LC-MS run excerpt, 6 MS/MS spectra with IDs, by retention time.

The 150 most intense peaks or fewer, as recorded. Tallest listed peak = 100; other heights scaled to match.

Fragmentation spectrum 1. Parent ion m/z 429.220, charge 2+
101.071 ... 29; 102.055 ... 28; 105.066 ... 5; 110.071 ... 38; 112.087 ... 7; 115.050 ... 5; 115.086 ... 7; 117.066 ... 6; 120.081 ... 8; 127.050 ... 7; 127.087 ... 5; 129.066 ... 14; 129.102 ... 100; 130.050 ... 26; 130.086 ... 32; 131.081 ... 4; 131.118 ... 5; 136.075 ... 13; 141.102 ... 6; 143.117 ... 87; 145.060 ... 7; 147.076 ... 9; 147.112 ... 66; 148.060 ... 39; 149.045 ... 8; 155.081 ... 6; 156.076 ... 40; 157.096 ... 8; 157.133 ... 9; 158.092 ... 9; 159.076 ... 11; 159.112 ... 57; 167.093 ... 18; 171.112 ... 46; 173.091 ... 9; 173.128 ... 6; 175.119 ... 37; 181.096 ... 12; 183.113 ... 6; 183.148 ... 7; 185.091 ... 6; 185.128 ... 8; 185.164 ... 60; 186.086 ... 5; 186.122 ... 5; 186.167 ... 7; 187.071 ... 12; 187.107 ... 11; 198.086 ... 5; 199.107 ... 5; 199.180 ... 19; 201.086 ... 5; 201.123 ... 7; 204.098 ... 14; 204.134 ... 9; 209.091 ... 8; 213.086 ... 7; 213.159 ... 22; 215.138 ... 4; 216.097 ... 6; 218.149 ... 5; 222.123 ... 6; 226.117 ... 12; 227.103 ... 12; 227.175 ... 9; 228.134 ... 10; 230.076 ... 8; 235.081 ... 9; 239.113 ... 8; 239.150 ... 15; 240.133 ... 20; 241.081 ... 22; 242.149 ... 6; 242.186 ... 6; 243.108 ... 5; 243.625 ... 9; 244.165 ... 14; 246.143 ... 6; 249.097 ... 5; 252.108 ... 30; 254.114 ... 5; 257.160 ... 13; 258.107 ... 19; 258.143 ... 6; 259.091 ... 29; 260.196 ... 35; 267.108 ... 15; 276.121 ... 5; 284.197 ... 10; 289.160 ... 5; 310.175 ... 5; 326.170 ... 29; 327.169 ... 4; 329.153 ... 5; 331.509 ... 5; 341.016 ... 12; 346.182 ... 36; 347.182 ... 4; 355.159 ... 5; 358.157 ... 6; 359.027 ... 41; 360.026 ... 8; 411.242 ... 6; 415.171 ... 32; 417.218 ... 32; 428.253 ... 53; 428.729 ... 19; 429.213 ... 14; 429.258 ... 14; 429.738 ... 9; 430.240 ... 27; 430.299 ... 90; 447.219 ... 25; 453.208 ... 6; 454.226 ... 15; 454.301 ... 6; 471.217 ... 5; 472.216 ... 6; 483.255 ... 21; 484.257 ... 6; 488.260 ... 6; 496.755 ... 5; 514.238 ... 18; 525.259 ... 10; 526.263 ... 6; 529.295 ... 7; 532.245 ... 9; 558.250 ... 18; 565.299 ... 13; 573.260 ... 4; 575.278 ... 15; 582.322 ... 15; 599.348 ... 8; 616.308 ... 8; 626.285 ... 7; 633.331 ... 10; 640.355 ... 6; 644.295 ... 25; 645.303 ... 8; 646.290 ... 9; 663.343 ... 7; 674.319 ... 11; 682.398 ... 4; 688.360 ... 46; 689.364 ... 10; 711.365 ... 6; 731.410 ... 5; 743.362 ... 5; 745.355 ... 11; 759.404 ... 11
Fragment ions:
ion	m/z
y1	148.06
y2	276.12
b2	257.16
b4	483.26
b5	582.32
y1-18	130.05
y2-18	258.11
y2-17	259.09
y3-17	358.16
b2-18	239.15
b2-17	240.13
b5-17	565.30
Q immonium	101.07
E immonium	102.06
b4 13C	484.26
Plausible peptides: {"KQPEVQE": 0.90}
Modified residues: none
Elemental formula: C36H60N10O14
Measured neutral mass: 856.425 Da
Residues the ladder does not order: K1-Q2, P3-E4
Probably mixed in: NHYVEGGDAGNR, charge 3, m/z 430.19; its peaks: y1 175.12, b2 252.11, y2 289.16, y3 346.18, b3 415.17, y4 417.22, b4 514.24, y5 532.25, y7 646.29

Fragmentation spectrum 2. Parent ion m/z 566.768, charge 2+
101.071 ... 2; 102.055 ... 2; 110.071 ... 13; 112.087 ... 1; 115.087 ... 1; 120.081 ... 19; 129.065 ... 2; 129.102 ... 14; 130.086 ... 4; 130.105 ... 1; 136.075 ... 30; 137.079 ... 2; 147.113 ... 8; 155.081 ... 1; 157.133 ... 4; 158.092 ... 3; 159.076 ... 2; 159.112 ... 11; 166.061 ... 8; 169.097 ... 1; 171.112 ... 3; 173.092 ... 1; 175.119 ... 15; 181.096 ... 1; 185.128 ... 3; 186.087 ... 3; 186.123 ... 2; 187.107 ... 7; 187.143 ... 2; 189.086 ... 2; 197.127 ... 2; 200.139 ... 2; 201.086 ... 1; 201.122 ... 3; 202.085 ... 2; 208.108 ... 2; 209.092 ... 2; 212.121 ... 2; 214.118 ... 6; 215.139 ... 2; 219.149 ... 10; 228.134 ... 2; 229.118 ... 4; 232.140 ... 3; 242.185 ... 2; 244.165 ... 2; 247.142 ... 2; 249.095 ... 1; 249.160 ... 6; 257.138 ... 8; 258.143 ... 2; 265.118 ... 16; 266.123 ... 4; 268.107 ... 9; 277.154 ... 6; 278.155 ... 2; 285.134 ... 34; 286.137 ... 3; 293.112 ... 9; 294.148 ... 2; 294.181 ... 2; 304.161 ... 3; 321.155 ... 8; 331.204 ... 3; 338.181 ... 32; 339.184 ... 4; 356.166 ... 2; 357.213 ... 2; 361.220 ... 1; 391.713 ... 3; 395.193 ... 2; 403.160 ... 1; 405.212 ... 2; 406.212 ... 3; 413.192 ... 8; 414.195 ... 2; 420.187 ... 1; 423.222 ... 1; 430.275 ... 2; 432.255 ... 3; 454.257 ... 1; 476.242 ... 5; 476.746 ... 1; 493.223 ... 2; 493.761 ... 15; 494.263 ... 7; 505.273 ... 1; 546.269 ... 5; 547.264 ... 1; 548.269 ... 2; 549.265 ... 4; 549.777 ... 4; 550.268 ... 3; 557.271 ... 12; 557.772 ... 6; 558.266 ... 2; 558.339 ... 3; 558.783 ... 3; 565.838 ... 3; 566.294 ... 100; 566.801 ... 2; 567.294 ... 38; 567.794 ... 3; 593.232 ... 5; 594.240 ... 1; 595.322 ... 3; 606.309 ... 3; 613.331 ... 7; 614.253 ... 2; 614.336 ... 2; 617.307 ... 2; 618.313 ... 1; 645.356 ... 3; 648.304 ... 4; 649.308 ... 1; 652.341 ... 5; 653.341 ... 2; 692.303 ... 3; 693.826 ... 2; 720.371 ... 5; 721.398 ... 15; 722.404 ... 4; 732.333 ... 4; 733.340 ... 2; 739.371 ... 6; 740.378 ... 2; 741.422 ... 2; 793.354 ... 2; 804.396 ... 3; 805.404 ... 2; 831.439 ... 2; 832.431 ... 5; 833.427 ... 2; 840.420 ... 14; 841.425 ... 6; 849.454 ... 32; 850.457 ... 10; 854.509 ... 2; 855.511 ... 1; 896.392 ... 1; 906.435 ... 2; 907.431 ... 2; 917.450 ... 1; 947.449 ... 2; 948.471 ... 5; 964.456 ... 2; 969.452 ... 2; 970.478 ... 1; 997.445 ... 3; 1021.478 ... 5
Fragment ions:
ion	m/z
y1	175.12
y3	361.22
y4	432.26
y5	595.32
y6	652.34
y7	739.37
y8	840.42
y9	969.45
b2	293.11
y1-17	158.09
a2	265.12
E immonium	102.06
R-17 immonium	112.09
Y immonium	136.08
Y immonium 13C	137.08
a2 13C	266.12
y6 13C	653.34
y7 13C	740.38
y8 13C	841.43
Plausible peptides: {"YETSGYASVR": 0.99}
Modified residues: none
Elemental formula: C49H73N13O18
Measured neutral mass: 1131.521 Da
Residues the ladder does not order: S8-V9
Probably mixed in: FHQYQVVGR, charge 2, m/z 567.30; its peaks: y2 232.14, b2 285.13, b3 413.19, y4 430.28, y6 721.40, y7 849.45

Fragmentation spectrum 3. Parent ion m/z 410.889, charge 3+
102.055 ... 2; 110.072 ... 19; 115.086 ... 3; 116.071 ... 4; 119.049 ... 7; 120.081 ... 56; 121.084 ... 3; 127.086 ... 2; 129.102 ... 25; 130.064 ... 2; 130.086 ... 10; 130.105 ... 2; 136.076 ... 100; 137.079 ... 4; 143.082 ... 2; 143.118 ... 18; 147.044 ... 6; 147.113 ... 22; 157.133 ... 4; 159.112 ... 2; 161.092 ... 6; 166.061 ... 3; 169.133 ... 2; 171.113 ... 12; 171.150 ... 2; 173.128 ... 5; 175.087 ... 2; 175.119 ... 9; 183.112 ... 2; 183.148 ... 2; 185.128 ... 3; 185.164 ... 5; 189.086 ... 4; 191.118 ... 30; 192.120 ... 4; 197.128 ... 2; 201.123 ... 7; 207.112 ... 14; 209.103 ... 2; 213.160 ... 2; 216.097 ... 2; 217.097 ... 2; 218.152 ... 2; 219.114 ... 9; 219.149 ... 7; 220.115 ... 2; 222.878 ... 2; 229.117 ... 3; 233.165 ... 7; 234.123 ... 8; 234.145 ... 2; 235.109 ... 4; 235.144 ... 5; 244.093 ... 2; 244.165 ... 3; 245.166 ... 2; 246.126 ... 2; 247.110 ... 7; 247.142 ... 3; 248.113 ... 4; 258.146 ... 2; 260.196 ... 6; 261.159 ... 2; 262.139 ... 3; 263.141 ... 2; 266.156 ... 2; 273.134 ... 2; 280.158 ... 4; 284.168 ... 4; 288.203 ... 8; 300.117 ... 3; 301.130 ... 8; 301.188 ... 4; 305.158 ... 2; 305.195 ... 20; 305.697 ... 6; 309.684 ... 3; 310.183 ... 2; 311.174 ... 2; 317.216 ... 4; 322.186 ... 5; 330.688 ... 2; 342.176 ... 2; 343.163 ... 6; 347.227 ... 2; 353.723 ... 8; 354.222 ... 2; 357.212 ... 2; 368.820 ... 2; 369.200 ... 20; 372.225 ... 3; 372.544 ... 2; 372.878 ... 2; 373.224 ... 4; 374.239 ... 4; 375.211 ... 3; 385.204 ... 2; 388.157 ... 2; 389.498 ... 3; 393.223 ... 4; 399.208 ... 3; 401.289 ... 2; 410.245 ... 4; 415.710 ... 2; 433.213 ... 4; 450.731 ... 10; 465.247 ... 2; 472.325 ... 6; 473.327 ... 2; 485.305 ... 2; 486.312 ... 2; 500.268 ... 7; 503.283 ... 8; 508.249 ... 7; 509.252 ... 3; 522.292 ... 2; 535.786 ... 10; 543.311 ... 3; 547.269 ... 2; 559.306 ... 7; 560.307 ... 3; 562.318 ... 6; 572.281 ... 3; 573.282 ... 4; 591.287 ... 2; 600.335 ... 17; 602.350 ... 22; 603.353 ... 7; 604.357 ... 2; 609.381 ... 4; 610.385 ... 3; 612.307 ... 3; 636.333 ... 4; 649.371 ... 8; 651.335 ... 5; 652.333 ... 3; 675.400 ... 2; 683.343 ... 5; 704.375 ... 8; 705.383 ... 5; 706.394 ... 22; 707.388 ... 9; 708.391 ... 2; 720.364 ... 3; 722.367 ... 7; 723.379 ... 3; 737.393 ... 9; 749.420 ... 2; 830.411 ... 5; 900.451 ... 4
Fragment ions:
ion	m/z
y1	147.11
y2	284.17
y3(2+)	207.11
y5	612.31
y6	683.34
y6(2+)	342.18
y7	830.41
y7(2+)	415.71
y8(2+)	465.25
b2	189.09
y1-18	129.10
y1-17	130.09
a2	161.09
E immonium	102.06
H immonium	110.07
F immonium	120.08
F immonium 13C	121.08
y1-18 13C	130.11
Plausible peptides: {"TSIVFAAQEHK": 0.99}
Modified residues: none
Elemental formula: C55H87N15O17
Measured neutral mass: 1229.645 Da
Residues the ladder does not order: T1-S2, A7-Q8

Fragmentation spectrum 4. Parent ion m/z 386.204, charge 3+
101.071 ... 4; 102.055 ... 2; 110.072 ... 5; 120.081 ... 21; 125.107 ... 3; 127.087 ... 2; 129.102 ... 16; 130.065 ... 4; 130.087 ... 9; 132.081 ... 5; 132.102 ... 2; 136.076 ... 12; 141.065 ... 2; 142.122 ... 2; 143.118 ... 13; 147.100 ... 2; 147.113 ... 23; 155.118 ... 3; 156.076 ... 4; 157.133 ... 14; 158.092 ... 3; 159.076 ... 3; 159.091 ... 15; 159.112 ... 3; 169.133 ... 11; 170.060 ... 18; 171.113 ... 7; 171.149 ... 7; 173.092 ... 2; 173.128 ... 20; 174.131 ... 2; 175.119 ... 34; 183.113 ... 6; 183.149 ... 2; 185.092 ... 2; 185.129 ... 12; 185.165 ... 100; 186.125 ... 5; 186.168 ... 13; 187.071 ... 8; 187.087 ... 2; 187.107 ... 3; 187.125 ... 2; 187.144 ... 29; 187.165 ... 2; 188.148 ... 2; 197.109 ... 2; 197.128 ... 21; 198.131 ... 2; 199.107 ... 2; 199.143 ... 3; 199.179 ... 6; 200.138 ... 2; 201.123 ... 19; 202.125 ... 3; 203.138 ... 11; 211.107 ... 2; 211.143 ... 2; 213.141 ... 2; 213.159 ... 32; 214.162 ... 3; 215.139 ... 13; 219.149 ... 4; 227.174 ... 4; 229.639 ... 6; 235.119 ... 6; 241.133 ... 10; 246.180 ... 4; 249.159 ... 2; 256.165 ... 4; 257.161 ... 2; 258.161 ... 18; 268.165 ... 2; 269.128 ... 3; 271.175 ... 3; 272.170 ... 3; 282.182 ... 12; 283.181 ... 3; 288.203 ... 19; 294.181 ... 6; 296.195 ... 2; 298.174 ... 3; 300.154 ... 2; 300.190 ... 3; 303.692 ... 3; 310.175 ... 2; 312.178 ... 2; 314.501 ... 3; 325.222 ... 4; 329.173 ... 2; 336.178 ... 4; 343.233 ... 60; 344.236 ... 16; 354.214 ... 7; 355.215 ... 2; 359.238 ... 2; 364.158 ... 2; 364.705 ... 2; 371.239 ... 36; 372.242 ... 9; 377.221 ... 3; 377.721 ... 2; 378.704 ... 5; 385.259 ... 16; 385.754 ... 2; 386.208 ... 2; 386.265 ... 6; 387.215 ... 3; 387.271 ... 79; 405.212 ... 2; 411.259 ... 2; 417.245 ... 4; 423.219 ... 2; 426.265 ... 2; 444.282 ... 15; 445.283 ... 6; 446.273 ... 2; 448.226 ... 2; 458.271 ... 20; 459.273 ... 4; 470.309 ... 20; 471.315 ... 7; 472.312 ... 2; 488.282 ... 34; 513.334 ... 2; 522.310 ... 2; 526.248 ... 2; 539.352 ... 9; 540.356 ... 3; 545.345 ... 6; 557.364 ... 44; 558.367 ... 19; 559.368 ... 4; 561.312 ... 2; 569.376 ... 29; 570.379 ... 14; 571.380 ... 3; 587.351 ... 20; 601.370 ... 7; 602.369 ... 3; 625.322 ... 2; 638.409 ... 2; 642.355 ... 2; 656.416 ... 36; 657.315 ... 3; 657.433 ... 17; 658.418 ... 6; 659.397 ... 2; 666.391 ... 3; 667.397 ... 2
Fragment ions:
ion	m/z
y1	147.11
y2	294.18
y3	423.22
y5(2+)	329.17
y6(2+)	378.70
b2	215.14
y1-18	129.10
y1-17	130.09
y3-18	405.21
b2-18	197.13
a2	187.14
E immonium	102.06
H immonium	110.07
F immonium	120.08
a2 13C	188.15
b2-18 13C	198.13
Plausible peptides: {"TLGEVPHEFK": 0.90}
Modified residues: none
Elemental formula: C53H81N13O16
Measured neutral mass: 1155.590 Da
Residues the ladder does not order: T1-L2, G3-E4, P6-H7

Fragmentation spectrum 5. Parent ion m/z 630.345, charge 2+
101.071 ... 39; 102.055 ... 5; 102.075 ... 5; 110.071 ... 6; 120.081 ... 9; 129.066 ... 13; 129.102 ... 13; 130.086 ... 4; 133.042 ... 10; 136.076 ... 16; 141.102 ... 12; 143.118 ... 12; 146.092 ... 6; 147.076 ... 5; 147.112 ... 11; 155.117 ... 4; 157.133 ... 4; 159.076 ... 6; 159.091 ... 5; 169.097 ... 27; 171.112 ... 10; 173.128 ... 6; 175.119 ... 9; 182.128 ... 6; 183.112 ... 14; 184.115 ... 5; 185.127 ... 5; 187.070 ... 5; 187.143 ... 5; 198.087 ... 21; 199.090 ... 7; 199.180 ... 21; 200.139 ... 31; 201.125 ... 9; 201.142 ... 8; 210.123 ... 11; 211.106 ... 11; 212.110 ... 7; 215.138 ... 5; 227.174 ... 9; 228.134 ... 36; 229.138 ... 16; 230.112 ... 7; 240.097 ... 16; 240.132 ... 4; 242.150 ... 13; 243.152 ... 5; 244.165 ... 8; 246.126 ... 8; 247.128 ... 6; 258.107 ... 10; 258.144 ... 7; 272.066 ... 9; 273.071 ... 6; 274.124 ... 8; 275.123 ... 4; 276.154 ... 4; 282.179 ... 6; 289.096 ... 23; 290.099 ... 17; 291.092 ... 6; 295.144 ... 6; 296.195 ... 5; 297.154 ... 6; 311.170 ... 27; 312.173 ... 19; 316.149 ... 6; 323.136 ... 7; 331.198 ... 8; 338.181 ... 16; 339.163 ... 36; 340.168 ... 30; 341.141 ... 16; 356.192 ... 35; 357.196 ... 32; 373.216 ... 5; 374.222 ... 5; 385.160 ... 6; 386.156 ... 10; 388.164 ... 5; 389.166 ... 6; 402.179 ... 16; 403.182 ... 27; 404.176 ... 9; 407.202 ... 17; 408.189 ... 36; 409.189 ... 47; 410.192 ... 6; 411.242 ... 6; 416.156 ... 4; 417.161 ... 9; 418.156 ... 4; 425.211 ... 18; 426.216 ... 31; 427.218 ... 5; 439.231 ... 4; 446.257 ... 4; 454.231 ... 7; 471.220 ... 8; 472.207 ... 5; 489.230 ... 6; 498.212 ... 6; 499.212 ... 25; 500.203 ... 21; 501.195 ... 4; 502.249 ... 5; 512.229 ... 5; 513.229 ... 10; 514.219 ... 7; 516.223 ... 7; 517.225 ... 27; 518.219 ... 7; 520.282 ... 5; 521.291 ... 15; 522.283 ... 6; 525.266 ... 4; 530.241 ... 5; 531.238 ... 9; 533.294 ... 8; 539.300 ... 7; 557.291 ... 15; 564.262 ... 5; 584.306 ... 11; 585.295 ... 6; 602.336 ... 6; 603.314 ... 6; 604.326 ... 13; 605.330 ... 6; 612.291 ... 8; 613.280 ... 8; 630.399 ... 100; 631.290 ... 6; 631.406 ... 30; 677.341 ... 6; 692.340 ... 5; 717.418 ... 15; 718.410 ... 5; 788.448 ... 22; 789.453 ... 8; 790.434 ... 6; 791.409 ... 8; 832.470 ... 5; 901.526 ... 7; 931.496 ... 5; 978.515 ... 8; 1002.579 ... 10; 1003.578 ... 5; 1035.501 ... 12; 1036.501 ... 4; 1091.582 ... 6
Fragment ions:
ion	m/z
y1	147.11
y2	276.15
y4	446.26
y5	533.29
y6	604.33
y8	788.45
y9	901.53
y10	1002.58
b2	258.11
y1-18	129.10
y1-17	130.09
y2-18	258.14
b2-18	240.10
b3-18	341.14
b4-18	454.23
b5-18	525.27
a1	102.06
a2	230.11
Q immonium	101.07
Q immonium 13C	102.08
y6 13C	605.33
y8 13C	789.45
y10 13C	1003.58
Plausible peptides: {"EQTLALASGLEK": 0.90}
Modified residues: none
Elemental formula: C54H94N14O20
Measured neutral mass: 1258.675 Da
Residues the ladder does not order: E1-Q2, A5-L6, G9-L10

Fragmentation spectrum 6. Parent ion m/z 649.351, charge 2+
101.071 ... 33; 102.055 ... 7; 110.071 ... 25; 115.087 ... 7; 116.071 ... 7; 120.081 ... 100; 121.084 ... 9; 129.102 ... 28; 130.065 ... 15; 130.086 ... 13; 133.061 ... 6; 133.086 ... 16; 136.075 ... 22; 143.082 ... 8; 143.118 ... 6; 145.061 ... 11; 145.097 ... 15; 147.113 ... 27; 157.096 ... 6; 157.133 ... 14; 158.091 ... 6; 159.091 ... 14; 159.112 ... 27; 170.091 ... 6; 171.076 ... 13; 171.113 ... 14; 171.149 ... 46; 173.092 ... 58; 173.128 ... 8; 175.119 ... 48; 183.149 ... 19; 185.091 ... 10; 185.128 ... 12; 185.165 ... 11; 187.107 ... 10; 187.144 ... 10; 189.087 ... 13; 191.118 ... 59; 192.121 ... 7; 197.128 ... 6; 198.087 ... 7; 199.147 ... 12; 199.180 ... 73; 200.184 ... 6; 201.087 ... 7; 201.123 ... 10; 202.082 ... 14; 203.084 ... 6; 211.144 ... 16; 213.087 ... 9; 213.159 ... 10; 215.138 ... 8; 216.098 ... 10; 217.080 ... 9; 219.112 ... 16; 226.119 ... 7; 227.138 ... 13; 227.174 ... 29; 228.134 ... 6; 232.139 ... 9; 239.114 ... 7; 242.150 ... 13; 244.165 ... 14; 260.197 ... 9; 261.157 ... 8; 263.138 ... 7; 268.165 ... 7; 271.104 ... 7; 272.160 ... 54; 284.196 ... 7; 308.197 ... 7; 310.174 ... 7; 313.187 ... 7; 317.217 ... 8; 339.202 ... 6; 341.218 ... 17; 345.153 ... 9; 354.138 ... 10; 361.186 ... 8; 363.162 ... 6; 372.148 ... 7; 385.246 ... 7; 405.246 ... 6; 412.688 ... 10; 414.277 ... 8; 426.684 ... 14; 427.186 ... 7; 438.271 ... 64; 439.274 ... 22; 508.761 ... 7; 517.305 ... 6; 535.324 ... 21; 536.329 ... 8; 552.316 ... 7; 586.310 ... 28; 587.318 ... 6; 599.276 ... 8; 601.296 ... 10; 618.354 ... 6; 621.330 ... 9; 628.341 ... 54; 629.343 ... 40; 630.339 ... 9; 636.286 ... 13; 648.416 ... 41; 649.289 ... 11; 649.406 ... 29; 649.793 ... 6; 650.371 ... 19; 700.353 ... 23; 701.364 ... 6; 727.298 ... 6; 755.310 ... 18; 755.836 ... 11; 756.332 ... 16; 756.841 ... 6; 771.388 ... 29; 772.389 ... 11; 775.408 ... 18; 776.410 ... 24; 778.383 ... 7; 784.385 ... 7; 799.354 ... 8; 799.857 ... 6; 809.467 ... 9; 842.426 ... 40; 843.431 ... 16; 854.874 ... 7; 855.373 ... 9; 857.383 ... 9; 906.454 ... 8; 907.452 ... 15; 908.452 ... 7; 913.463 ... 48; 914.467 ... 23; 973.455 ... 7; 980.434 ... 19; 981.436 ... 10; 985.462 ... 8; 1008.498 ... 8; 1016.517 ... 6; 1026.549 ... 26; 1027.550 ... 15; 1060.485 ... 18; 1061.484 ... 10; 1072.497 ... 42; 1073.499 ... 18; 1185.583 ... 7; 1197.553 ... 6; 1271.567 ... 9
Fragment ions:
ion	m/z
y1	175.12
y2	232.14
y5	586.31
y6	700.35
y7	771.39
y8	842.43
y9	913.46
y10	1026.55
b2	173.09
b3	272.16
b4	385.25
y1-17	158.09
b5-18	438.27
a2	145.10
a3	244.17
int(AVL)	284.20
W immonium	159.09
b5-18 13C	439.27
y5 13C	587.32
y7 13C	772.39
y8 13C	843.43
y9 13C	914.47
y10 13C	1027.55
Plausible peptides: {"TAVLAAANPAWGR": 0.99}
Modified residues: none
Elemental formula: C58H92N18O16
Protein match: DNA replication licensing factor MCM7 (MCM7, P43299)
Measured neutral mass: 1296.687 Da
Residues the ladder does not order: T1-A2, P9-W11
Probably mixed in: AFQSPDTHSNC[Carbamidomethyl]FTYLR, charge 3, m/z 648.63; its peaks: b2 219.11, y4 552.32, y7 973.46, y8 1060.49, y9 1197.55

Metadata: The analysed material came from Arabidopsis thaliana. Experimental condition: material: anthers; time: flower stage 12-15; genotype: QQS overexpression (35S:QQS-Flag); extract: anti-FLAG immunoprecipitation. For digestion, trypsin was used. Instrument and fragmentation method: LTQ, HCD.